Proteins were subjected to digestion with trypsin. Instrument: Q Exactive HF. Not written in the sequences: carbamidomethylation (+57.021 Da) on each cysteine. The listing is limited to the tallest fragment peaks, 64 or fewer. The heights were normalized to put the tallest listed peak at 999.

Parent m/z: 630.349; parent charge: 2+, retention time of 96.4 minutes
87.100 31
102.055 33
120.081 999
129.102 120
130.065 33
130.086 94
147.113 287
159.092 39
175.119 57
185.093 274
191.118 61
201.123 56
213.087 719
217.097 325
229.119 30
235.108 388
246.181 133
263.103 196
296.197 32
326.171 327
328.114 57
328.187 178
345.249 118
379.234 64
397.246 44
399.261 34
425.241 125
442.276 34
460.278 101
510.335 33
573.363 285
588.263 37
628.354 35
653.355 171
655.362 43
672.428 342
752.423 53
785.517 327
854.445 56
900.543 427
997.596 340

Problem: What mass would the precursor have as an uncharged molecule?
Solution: 1258.683 Da, calculated as (m/z − 1.00728) × 2.

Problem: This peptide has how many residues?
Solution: A total of 11 residues.

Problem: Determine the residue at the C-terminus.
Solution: K (lysine).

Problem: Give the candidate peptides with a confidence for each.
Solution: FDPDLVLDVVK (confident)

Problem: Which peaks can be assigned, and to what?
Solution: {"imm F": 120.081, "y(1)-H2O": 129.102, "y(1)-NH3": 130.086, "y(1)": 147.113, "internal DP-CO": 185.093, "internal DL-CO": 201.123, "internal DP": 213.087, "internal DL": 229.119, "a(2)": 235.108, "y(2)": 246.181, "b(2)": 263.103, "internal PDL": 326.171, "internal DPD": 328.114, "internal DLV": 328.187, "y(3)": 345.249, "internal PDLV": 425.241, "y(4)": 460.278, "y(5)": 573.363, "b(5)": 588.263, "internal PDLVLD": 653.355, "y(6)": 672.428, "y(7)": 785.517, "y(8)": 900.543, "y(9)": 997.596}